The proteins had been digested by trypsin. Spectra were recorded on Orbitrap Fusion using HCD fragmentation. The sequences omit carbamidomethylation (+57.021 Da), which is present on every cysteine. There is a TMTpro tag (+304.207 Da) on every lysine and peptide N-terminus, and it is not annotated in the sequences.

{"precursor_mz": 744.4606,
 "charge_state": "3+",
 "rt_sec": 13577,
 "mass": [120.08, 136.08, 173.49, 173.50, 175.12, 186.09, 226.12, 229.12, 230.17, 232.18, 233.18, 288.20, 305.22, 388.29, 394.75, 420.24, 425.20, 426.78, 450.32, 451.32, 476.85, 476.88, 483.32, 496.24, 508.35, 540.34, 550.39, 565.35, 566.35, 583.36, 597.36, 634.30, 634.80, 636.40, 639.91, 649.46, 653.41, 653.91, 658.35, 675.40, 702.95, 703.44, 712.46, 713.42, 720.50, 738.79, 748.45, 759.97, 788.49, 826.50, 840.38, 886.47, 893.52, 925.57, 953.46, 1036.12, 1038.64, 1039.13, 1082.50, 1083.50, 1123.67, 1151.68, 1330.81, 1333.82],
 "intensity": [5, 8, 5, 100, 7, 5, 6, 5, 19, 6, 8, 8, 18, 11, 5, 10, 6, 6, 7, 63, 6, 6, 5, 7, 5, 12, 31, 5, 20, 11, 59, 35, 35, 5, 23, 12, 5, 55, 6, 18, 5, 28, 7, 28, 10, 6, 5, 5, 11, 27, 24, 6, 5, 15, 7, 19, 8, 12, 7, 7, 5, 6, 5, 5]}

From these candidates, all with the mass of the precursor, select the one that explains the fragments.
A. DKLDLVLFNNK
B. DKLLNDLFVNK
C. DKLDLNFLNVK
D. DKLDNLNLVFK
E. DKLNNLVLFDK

Answer: E (DKLNNLVLFDK). b and y ion matches: 7 for A, 4 for B, 7 for C, 4 for D and 12 for E.

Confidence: secure
Peak annotations:
- y1, 451.32
- b5^2, 597.36
- b6^2, 653.91
- b7^2, 703.44
- y3, 713.42
- y4, 826.50
- y2, 566.35
- whole tag, 305.22
- y5, 925.57
- b4^2, 540.34
- b1, 420.24
- precursor-17^3, 738.79
- b2^2, 426.78
- b3^2, 483.32
- immonium F, 120.08